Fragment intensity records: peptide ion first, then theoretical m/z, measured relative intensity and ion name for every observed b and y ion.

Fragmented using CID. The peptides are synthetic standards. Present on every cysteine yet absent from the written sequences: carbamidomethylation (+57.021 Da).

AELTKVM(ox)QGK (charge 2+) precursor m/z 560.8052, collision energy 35
[201.087,15.15] <b2>
[204.134,3.03] <y2>
[314.171,12.12] <b3>
[332.193,6.06] <y3>
[353.699,6.06] <y6++>
[404.223,15.15] <y7++>
[415.219,21.22] <b4>
[460.765,100.00] <y8++>
[479.228,18.18] <y4>
[487.752,6.06] <b9++>
[525.287,15.15] <y9++>
[543.314,21.22] <b5>
[578.297,39.40] <y5>
[642.382,18.18] <b6>
[706.392,27.27] <y6>
[789.417,12.12] <b7>
[807.439,39.40] <y7>
[917.476,6.06] <b8>
[920.523,18.18] <y8>
[974.498,6.06] <b9>

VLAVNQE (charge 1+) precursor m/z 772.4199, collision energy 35
[276.119,14.14] <y2>
[284.197,9.78] <b3>
[383.265,14.14] <b4>
[390.162,97.80] <y3>
[489.230,47.83] <y4>
[497.308,48.90] <b5>
[560.267,79.35] <y5>
[625.367,100.00] <b6>
[673.352,7.61] <y6>

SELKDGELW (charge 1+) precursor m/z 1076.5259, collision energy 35
[330.166,2.00] <b3>
[458.261,8.00] <b4>
[573.288,26.00] <b5>
[619.272,2.00] <y5>
[630.309,7.00] <b6>
[747.367,22.00] <y6>
[759.352,42.99] <b7>
[860.451,58.01] <y7>
[872.436,100.00] <b8>
[989.494,1.00] <y8>

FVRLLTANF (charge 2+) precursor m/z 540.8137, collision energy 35
[166.086,22.73] <y1>
[247.144,6.82] <b2>
[258.668,1.14] <b4++>
[280.129,34.08] <y2>
[315.210,3.41] <b5++>
[351.166,10.23] <y3>
[365.734,2.27] <b6++>
[401.253,10.23] <b7++>
[403.245,12.50] <b3>
[417.745,5.68] <y7++>
[452.214,47.73] <y4>
[458.274,100.00] <b8++>
[467.279,50.00] <y8++>
[516.329,9.09] <b4>
[565.298,3.41] <y5>
[629.413,79.54] <b5>
[678.382,13.64] <y6>
[730.461,30.69] <b6>
[801.498,53.42] <b7>
[834.483,18.18] <y7>
[915.541,72.71] <b8>
[933.552,5.68] <y8>

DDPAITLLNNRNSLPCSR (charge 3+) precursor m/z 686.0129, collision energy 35
[399.151,6.00] <b4>
[495.251,1.00] <y8++>
[512.235,10.00] <b5>
[519.234,16.00] <y4>
[552.272,3.00] <y9++>
[609.294,100.00] <y10++>
[612.323,2.00] <b11++>
[613.283,4.00] <b6>
[632.318,2.00] <y5>
[665.836,16.00] <y11++>
[669.344,9.00] <b12++>
[712.860,2.00] <b13++>
[719.350,1.00] <y6>
[722.378,8.00] <y12++>
[726.367,3.00] <b7>
[769.402,11.00] <b14++>
[772.902,39.99] <y13++>
[829.444,8.00] <y14++>
[833.393,3.00] <y7>
[839.451,4.00] <b8>
[864.962,5.00] <y15++>
[913.489,12.00] <y16++>
[953.494,1.00] <b9>

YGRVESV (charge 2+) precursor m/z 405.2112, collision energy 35
[118.086,10.00] <y1>
[205.118,58.98] <y2>
[221.092,4.00] <b2>
[238.634,1.00] <b4++>
[303.156,6.00] <b5++>
[323.680,13.00] <y6++>
[334.161,6.00] <y3>
[346.672,75.00] <b6++>
[377.193,18.01] <b3>
[433.229,2.00] <y4>
[476.262,15.00] <b4>
[589.330,10.00] <y5>
[605.304,100.00] <b5>
[646.352,22.00] <y6>
[692.336,71.00] <b6>

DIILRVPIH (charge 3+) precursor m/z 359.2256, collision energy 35
[156.077,2.00] <y1>
[229.118,10.00] <b2>
[311.195,1.00] <y5++>
[342.202,3.00] <b3>
[366.214,2.00] <y3>
[367.737,6.00] <y6++>
[424.279,100.00] <y7++>

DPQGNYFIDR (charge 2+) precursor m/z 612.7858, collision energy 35
[175.119,2.00] <y1>
[213.087,4.00] <b2>
[290.146,16.00] <y2>
[341.146,7.00] <b3>
[398.167,6.00] <b4>
[403.230,21.00] <y3>
[506.746,26.00] <y8++>
[512.210,11.00] <b5>
[550.298,37.99] <y4>
[555.272,52.00] <y9++>
[675.273,14.00] <b6>
[713.362,24.00] <y5>
[822.342,8.00] <b7>
[827.405,18.99] <y6>
[884.426,100.00] <y7>
[935.426,8.00] <b8>
[1012.485,17.00] <y8>
[1050.453,6.00] <b9>

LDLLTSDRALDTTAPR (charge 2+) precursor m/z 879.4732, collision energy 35
[500.780,20.00] <y9++>
[545.304,64.99] <y5>
[558.294,1.00] <y10++>
[643.366,2.00] <b6>
[652.334,2.00] <y12++>
[657.849,1.00] <b12++>
[660.331,3.00] <y6>
[708.876,2.00] <y13++>
[743.891,4.00] <b14++>
[758.393,2.00] <b7>
[765.418,100.00] <y14++>
[773.415,2.00] <y7>
[822.931,5.00] <y15++>
[844.452,6.00] <y8>
[914.494,2.00] <b8>
[985.531,14.00] <b9>
[1000.553,3.00] <y9>
[1098.615,3.00] <b10>
[1115.580,1.00] <y10>
[1202.612,2.00] <y11>
[1213.642,64.99] <b11>
[1486.775,4.00] <b14>